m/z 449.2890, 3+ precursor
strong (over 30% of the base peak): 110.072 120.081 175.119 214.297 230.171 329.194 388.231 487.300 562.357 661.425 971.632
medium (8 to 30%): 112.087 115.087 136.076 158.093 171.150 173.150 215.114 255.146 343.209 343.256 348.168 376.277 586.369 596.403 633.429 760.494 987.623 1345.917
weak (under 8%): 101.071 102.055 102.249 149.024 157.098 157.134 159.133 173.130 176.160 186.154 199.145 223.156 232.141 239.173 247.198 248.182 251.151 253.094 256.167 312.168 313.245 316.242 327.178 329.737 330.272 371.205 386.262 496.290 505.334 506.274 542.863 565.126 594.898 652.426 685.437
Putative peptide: K[TMT6plex]FGVVVVGVGR
Reliability: good, 90%
Not ruled out: [TMT6plex]-KFGVVVVGVGR, speculative, 10%
Modified residues: a TMT 6/10/11-plex tag on K1; Mass error: +0.5 ppm; Backbone bonds with an ion: 8 of 10; Protein match: Biliverdin reductase A (BLVRA, P53004); Residues: 8-18; Taxon: Homo sapiens; Precursor neutral mass: 1344.845 Da; Residues whose order the peaks leave open: K1-F2, G8-V9
Identified fragments (first sequence): 112.087 [imm. R-NH3]; 120.081 [imm. F]; 158.093 [y1-NH3]; 175.119 [y1]; 215.114 [y2-NH3]; 230.171 [tag ion]; 232.141 [y2]; 256.167 [int GVV]; 330.272 [a1]; 371.205 [y4-NH3]; 388.231 [y4]; 487.300 [y5]; 505.334 [b2]; 562.357 [b3]; 586.369 [y6]; 633.429 [a4]; 661.425 [b4]; 685.437 [y7]; 760.494 [b5]

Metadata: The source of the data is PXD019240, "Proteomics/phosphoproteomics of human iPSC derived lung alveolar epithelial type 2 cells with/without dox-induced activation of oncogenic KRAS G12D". Sample organism: Homo sapiens. Experimental condition: strain: iPSC line with NKX2-1 GFP and SFTPC tdTomato reporters; material: iPSC-derived alveolar epithelial type 2 cells; genotype: doxycycline-inducible KRAS G12D in AAVS1; extract: whole proteome; tmt mix: doxycycline vs vehicle. Peptides were produced with trypsin as the protease. Measurements were performed with Q Exactive HF-X as the instrument. The software merged each recognised isotope cluster into one peak at charge 1.